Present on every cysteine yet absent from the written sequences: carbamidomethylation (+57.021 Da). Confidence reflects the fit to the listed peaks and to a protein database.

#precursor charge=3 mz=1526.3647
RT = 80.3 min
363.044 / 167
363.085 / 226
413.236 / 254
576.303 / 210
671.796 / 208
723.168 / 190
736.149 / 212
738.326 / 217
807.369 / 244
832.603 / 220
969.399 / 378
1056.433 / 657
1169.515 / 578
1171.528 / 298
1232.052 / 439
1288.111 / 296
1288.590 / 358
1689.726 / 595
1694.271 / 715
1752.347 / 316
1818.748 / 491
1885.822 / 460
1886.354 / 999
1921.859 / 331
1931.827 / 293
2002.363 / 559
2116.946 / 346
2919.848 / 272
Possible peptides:
- GIELYCAPTADGSKEWQSSMLHIAIEGGCFVLSACQFCQR [probable]
Theoretical neutral mass: 4576.0742 Da
Precursor mass error: -0.4 ppm
Backbone bonds with an ion: 11 of 39
Neutral mass: 4576.072 Da
Order taken from the database: G1-L4, C6-A7, P8-I23, G27-V31, A34-C35, Q36-R40
Assigned peaks:
  738.326 y5+
  969.399 y7+
  1056.433 y8+
  1169.515 y9+
  1689.726 y14+
  1818.748 y15+
  1931.827 y16+
  413.236 b4+
  576.303 b5+
  807.369 b7+
  1288.111 b23++
  1752.347 b32-H2O++

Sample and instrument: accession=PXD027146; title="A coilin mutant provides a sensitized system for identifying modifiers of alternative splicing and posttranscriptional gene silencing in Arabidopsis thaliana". Biological source: Arabidopsis thaliana. Recorded for this sample: strain: Col-0; material: seedlings; time: 2 weeks old. Proteolysis was carried out with trypsin. Fragmentation was carried out by HCD, with Q Exactive as the instrument.